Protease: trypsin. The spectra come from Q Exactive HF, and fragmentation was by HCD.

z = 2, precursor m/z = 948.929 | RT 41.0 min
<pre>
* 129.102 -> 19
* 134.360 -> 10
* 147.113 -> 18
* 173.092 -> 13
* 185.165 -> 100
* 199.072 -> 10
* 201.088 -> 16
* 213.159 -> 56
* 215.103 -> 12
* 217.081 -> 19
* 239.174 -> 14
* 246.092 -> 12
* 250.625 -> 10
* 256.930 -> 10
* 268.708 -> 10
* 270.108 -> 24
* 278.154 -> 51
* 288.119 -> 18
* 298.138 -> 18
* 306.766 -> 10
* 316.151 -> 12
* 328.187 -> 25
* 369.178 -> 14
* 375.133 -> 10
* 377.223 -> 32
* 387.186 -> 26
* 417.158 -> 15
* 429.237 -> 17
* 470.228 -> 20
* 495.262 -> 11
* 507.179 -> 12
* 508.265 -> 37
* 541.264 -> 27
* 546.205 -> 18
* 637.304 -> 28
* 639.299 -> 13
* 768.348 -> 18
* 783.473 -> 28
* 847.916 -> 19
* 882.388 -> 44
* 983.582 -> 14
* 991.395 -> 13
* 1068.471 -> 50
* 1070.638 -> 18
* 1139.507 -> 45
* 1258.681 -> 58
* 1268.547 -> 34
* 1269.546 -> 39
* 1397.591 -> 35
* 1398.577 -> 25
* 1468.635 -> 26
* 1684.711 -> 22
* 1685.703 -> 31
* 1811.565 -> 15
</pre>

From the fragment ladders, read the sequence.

The precursor at m/z 948.929 with charge 2+ has a neutral mass of 1895.843 Da.

y-ion series, C-terminus onward, starting at 19.018 (water plus a proton):
y1 147.113: +128.095 = K
y2 278.154: +131.041 = M
y3 377.223: +99.069 = V
y4 508.265: +131.042 = M
y5 637.304: +129.039 = E
y6 768.348: +131.044 = M
y7 882.388: +114.040 = N
y8 1068.471: +186.083 = W
y9 1139.507: +71.036 = A
y10 1268.547: +129.040 = E
y11 1397.591: +129.044 = E
y12 1468.635: +71.044 = A
y14 1684.711: +216.076 = possibly D + T, or E + S (order not shown)
Mass difference, last y ion to MH+: 212.14 = possibly L/I + V (order not shown)

For the b series, read from the N-terminus and start from a proton (1.007):
b2 213.159: +212.152 = possibly L/I + V (order not shown)
b3 328.187: +115.028 = D
b4 429.237: +101.050 = T

Partial sequence: {212.152}DTAEEAWNMEMVMK.

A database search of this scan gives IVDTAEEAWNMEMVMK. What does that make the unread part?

IV weighs 212.152, for the gap of 212.152.
Calculated mass 1895.847 Da; observed 1895.843 Da.

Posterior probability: 99%
Assigned peaks: 147.113 -> y1, 278.154 -> y2, 377.223 -> y3, 508.265 -> y4, 637.304 -> y5, 768.348 -> y6, 882.388 -> y7, 1068.471 -> y8, 1139.507 -> y9, 1268.547 -> y10, 1397.591 -> y11, 1468.635 -> y12, 1684.711 -> y14, 213.159 -> b2, 328.187 -> b3, 429.237 -> b4, 129.102 -> y1-H2O, 185.165 -> a2, 173.092 -> int. TA, 199.072 -> int. DT-H2O, 201.088 -> int. AE, 215.103 -> int. VD, 217.081 -> int. DT, 246.092 -> int. NM, 270.108 -> int. DTA-H2O, 288.119 -> int. DTA, 298.138 -> int. VDT-H2O, 316.151 -> int. VDT, 375.133 -> int. NME, 387.186 -> int. VDTA, 1269.546 -> y10 13C, 1685.703 -> y14 13C